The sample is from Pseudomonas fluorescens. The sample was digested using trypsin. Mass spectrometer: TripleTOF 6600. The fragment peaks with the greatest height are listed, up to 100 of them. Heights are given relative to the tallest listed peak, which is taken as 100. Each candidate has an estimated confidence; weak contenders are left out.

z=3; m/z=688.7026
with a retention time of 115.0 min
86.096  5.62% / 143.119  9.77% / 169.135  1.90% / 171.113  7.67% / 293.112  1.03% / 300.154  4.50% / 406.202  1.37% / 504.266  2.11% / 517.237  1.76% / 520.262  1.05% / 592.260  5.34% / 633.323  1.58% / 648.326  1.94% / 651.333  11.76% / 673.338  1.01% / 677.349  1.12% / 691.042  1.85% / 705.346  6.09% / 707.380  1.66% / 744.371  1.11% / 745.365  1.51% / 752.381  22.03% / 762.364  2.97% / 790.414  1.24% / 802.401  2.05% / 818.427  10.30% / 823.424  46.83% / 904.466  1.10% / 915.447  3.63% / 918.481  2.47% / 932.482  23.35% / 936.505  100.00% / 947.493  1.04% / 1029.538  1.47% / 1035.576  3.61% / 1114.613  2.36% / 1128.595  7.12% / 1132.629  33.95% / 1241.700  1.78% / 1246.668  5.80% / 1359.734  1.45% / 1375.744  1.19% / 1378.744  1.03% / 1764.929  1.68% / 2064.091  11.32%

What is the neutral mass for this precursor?
A neutral mass of 2063.086 Da follows from (m/z − 1.00728) × 3.

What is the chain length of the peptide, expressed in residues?
18 residues.

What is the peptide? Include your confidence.
GIEYELLNPVLATFDLEK
P(correct): 99%

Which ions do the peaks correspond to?
936.505 (y8) | 823.424 (y7) | 1132.629 (y10) | 932.482 (b8) | 752.381 (y6) | 651.333 (y5) | 2064.091 (precursor) | 818.427 (b7) | 143.119 (a2) | 171.113 (b2) | 1128.595 (b10) | 705.346 (b6) | 1246.668 (y11) | 86.096 (imm. L/I) | 592.260 (b5) | 300.154 (b3) | 915.447 (b8-17) | 1035.576 (y9) | 918.481 (y8-18) | 1114.613 (y10-18) | 504.266 (y4) | 1241.700 (b11) | 1764.929 (y15) | 633.323 (y5-18) | 1029.538 (b9) | 1359.734 (y12) | 677.349 (a6) | 947.493 (y16^2) | 293.112 (int. EY)

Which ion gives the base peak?
m/z 936.505, ion y8, the last 8 residues (LATFDLEK), charge 1+.